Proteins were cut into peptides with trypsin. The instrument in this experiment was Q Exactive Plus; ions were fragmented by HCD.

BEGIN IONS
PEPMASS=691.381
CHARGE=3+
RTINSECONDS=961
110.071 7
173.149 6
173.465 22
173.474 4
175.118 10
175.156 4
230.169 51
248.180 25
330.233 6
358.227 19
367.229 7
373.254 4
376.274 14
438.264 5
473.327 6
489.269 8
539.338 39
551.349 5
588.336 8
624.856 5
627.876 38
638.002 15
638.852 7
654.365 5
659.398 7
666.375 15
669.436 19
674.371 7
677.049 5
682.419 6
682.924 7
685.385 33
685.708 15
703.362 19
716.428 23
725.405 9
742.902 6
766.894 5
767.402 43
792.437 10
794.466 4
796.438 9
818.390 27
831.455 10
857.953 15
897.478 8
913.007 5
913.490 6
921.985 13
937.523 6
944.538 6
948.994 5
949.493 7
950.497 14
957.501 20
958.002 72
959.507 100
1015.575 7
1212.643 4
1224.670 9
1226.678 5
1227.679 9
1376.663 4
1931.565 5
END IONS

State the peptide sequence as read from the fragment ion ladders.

Precursor at m/z 691.381 and 3+, hence neutral mass 2071.121 Da.

y series, read from the C-terminus, starting from water plus a proton (19.018):
y1 376.274: +357.256 = K(+229.16)
y2 539.338: +163.064 = Y
y3 654.365: +115.027 = D
y4 725.405: +71.040 = A
y5 796.438: +71.033 = A
y6 897.478: +101.040 = T
Delta (MH+ - last y): 1174.65 = a gap (residues unknown)

b series from the N-terminal end, starting value H+ (1.007):
b1 358.227: +357.220 = Q with the terminal +229.16
b2 489.269: +131.042 = M
b3 588.336: +99.067 = V
b4 703.362: +115.026 = D
b5 818.390: +115.028 = D

Joining the ladders at b 818.390 and y 897.478: 357.27 = K(+229.16)

Spectrum assigned to [TMT6plex]-QMVDDK[TMT6plex]TAADYK[TMT6plex] (calc. 2071.123 Da).

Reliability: firm, 99%
Fragment annotation:
* 376.274 = y1
* 539.338 = y2
* 654.365 = y3
* 725.405 = y4
* 796.438 = y5
* 897.478 = y6
* 627.876 = y7++
* 685.385 = y8++
* 742.902 = y9++
* 792.437 = y10++
* 857.953 = y11++
* 358.227 = b1
* 489.269 = b2
* 588.336 = b3
* 703.362 = b4
* 818.390 = b5
* 638.852 = b7++
* 674.371 = b8++
* 767.402 = b10++
* 330.233 = a1
* 685.708 = prec-NH3+++
* 230.169 = intact tag